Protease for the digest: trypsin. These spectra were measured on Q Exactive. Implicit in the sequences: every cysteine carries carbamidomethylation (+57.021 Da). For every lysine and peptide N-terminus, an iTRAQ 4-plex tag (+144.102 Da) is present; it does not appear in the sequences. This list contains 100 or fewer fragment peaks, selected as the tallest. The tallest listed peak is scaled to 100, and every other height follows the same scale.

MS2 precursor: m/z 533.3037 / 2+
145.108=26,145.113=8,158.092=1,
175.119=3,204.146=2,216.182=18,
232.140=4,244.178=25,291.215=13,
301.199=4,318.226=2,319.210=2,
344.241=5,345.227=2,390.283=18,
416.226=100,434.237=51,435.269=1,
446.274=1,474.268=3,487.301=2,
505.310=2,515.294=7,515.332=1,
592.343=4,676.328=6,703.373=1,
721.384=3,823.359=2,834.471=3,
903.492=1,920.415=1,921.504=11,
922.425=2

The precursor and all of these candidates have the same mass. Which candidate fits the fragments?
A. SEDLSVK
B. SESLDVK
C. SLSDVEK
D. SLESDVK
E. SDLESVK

(D)
The counts of b and y ions that match are 5 for A, 6 for B, 5 for C, 10 for D and 5 for E.

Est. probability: 99%
Fragment assignments:
  291.215 y1
  390.283 y2
  505.310 y3
  592.343 y4
  721.384 y5
  834.471 y6
  232.140 b1
  345.227 b2
  474.268 b3
  676.328 b5
  487.301 y3-H2O
  703.373 y5-H2O
  204.146 a1
  446.274 a3
  145.108 intact tag